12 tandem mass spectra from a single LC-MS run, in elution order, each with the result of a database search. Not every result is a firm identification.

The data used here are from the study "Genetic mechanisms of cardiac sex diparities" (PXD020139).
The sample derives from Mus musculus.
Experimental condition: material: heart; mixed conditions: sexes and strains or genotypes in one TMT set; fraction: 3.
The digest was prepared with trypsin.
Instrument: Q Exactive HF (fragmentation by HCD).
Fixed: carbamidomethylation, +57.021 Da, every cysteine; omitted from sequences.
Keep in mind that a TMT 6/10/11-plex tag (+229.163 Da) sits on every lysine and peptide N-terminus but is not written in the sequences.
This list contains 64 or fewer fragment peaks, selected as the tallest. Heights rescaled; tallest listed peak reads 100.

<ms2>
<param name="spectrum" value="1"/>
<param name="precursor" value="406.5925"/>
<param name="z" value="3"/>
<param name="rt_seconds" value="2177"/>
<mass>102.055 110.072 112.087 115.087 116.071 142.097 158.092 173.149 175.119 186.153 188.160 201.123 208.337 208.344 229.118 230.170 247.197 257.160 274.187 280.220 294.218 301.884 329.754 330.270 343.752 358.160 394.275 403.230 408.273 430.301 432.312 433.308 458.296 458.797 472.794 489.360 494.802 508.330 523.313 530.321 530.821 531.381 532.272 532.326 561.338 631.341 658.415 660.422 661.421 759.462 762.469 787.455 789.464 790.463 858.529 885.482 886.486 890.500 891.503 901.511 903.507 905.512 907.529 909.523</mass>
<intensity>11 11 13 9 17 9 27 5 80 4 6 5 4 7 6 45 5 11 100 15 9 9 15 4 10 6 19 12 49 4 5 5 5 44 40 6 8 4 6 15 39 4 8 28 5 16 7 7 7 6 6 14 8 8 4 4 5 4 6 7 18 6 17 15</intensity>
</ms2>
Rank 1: unknown

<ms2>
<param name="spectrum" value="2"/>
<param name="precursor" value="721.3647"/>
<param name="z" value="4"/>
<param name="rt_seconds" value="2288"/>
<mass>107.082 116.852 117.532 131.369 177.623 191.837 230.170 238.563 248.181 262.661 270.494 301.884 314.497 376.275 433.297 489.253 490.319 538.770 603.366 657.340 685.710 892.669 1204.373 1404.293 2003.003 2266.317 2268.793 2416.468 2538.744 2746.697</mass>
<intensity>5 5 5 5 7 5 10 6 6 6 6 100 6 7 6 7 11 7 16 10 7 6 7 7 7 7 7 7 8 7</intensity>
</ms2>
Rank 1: no peptide assigned

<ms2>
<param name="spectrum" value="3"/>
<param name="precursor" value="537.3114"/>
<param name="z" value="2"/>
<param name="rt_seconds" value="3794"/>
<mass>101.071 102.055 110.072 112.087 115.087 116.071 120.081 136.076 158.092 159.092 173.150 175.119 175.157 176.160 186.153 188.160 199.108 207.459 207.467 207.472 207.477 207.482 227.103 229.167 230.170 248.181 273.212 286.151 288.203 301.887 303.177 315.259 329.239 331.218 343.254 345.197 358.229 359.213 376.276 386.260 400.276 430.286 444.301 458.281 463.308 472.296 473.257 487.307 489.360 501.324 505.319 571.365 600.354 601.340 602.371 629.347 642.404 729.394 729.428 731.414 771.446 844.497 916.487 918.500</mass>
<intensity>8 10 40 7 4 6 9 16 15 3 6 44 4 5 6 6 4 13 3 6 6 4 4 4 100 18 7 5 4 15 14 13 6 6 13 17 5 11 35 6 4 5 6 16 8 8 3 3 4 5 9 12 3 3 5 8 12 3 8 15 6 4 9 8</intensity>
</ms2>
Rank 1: DLLAEQR (85%)
Matched intensity: 41%
Backbone bonds with an ion: 6 of 6
Protein match: Protein THEM6 (Them6, Q80ZW2)
Location: 43-49
Ion assignments: Q immonium (101.07); E immonium (102.06); R-NH3 immonium (112.09); y1-NH3 (158.09); y1 (175.12); intact tag (230.17); y2-NH3 (286.15); y2 (303.18); b1 (345.20); a2 (430.29); b2 (458.28); b3 (571.37); b4 (642.40); y6 (729.43); b5 (771.45)

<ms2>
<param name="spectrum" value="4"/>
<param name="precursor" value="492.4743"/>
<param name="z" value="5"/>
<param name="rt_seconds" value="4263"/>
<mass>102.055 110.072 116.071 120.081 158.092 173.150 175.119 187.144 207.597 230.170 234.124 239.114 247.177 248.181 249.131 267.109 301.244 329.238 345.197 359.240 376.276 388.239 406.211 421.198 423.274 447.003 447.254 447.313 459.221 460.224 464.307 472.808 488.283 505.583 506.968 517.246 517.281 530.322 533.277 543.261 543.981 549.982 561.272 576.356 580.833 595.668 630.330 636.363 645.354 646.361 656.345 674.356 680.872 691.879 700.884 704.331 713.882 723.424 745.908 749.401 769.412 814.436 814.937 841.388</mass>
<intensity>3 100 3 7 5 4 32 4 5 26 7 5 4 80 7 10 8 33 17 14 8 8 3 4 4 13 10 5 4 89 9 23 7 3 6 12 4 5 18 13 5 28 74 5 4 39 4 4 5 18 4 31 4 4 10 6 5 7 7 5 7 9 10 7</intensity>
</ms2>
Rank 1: no confident match

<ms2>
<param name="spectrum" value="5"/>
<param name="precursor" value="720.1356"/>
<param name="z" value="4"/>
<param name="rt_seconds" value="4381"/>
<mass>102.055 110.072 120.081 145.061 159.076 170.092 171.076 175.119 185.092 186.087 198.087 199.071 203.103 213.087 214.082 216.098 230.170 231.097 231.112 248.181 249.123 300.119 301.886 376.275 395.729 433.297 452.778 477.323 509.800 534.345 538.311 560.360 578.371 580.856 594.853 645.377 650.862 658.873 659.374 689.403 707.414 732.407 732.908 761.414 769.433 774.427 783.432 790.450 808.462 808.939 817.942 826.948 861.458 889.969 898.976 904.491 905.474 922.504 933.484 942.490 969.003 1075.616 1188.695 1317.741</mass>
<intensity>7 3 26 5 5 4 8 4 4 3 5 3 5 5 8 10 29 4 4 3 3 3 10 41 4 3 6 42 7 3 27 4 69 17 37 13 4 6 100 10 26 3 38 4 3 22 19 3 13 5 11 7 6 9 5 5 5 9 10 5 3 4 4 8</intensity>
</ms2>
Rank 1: unassigned

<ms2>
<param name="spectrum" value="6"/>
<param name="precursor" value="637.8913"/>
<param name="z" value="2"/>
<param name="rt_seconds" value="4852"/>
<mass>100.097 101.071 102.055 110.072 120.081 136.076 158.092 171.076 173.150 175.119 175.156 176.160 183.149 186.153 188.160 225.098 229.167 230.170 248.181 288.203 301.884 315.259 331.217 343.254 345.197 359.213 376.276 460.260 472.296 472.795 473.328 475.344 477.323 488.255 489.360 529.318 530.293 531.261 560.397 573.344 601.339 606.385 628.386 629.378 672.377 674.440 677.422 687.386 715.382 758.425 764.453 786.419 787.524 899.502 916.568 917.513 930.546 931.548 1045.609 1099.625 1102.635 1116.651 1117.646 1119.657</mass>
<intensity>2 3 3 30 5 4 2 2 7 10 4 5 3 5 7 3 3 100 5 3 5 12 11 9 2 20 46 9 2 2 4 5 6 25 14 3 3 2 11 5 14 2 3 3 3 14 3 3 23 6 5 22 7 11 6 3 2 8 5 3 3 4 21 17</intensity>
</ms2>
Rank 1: EELNALK (90%)
Matched intensity: 59%
Backbone bonds with an ion: 6 of 6
Protein match: Leucine-rich repeat flightless-interacting protein 1 (Lrrfip1, Q3UZ39)
Location: 227-233
Ion assignments: E immonium (102.06); intact tag (230.17); a1 (331.22); b1 (359.21); y1 (376.28); a2 (460.26); b2 (488.26); y2 (489.36); y3 (560.40); a3 (573.34); b3 (601.34); p-NH3^2+ (629.38); y4 (674.44); a4 (687.39); b4 (715.38); a5 (758.43); b5 (786.42); y5 (787.52); b6 (899.50); y6 (916.57)

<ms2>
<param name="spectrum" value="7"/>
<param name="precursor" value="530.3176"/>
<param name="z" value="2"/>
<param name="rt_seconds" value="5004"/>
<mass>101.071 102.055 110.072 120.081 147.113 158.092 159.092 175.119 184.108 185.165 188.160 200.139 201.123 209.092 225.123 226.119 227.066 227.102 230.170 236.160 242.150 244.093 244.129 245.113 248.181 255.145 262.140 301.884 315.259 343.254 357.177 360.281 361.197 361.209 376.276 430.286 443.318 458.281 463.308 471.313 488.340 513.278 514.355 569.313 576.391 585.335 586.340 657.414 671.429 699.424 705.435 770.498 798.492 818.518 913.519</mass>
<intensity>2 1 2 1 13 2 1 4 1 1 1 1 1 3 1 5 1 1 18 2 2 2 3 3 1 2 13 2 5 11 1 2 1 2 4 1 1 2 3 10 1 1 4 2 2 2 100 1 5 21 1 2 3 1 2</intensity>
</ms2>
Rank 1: none found

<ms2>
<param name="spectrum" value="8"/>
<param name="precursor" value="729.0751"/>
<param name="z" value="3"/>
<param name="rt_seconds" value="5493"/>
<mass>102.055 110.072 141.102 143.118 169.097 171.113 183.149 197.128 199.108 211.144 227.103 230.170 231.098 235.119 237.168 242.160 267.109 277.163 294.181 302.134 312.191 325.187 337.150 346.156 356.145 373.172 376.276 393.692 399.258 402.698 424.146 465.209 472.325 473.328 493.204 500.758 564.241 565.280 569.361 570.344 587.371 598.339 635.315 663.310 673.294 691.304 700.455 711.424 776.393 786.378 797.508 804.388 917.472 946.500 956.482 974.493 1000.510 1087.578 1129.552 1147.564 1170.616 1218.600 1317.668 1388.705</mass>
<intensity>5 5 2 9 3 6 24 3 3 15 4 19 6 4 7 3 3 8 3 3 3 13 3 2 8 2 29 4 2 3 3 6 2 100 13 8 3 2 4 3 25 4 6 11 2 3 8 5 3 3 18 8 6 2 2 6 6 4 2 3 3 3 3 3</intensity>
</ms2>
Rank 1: unassigned

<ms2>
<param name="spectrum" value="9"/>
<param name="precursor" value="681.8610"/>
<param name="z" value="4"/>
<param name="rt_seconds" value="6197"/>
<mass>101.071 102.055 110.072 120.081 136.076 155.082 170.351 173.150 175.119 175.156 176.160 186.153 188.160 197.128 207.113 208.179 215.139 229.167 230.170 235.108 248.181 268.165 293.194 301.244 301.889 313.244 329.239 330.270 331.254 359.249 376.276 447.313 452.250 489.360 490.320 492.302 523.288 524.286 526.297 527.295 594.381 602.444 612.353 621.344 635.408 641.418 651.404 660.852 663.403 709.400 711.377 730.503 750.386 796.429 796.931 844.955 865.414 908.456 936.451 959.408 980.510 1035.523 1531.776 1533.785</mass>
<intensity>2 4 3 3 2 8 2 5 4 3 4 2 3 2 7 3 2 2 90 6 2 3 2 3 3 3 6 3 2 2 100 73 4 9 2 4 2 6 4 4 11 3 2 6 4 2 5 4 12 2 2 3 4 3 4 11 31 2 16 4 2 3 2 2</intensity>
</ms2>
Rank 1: unassigned

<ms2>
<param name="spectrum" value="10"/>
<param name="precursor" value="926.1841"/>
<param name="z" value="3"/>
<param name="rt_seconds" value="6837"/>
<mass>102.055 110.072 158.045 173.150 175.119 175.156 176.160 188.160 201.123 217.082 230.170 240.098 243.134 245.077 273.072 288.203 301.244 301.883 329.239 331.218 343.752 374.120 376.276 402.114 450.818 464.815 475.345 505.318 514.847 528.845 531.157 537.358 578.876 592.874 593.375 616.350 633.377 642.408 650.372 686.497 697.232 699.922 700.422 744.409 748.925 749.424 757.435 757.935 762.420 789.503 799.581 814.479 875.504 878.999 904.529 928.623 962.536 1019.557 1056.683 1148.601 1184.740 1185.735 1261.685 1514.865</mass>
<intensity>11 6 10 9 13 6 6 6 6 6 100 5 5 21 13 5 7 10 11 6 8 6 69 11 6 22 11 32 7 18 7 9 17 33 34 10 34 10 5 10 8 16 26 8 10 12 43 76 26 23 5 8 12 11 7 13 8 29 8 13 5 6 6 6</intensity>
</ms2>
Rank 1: TKLEQQVDDLEGSLEQEK (90%)
Matched intensity: 37%
Backbone bonds with an ion: 10 of 17
Ion assignments: E immonium (102.06); intact tag (230.17); b1 (331.22); y1 (376.28); y2 (505.32); y3-NH3 (616.35); y3 (633.38); y4-H2O (744.41); b9-H2O^2+ (749.42); y4 (762.42); y5 (875.50); y6 (962.54); y7 (1019.56); y8 (1148.60); y9 (1261.69)

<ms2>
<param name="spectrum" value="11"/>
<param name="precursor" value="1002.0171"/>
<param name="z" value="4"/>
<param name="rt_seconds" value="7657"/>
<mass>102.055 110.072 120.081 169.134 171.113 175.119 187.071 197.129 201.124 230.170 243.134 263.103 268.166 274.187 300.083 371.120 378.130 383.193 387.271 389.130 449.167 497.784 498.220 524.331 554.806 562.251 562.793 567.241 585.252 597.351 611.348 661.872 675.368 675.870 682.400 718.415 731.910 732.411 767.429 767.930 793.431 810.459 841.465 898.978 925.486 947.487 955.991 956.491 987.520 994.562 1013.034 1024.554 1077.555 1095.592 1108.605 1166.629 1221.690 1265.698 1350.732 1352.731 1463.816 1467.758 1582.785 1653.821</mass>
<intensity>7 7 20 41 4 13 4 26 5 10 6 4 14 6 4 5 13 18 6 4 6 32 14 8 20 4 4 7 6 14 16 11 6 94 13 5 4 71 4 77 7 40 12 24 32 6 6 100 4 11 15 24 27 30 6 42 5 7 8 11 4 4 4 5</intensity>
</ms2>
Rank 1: unknown

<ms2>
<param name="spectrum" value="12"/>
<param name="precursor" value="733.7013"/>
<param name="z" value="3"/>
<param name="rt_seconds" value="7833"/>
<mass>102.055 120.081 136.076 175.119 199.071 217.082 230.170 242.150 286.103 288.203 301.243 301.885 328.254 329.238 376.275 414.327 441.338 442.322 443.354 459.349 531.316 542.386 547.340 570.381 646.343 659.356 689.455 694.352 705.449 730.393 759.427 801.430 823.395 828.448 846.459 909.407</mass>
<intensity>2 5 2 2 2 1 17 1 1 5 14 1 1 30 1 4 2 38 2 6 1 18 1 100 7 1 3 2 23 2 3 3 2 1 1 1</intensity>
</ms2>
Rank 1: not identified